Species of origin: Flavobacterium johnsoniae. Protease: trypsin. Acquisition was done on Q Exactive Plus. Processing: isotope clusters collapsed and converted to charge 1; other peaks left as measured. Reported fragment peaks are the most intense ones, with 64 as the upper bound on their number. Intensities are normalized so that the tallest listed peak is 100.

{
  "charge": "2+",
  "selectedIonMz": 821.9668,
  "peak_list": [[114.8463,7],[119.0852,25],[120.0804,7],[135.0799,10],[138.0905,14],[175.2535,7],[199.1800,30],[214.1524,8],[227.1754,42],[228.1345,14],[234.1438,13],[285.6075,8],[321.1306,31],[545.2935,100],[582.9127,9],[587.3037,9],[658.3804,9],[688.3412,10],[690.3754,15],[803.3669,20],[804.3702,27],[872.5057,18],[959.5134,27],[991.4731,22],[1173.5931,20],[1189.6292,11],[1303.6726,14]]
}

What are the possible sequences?
LLLNSTETIIPDVSK (confidence 0.99)

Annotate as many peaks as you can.
199.1800 a2 | 227.1754 b2 | 228.1345 int(LN) | 234.1438 y2 | 545.2935 y5 | 658.3804 y6 | 872.5057 y8 | 1189.6292 y11 | 1303.6726 y12

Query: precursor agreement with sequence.
The m/z should be 821.9667 in theory, so the error is +0.1 ppm.

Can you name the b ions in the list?
b2.

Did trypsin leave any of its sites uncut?
Missed sites: 0.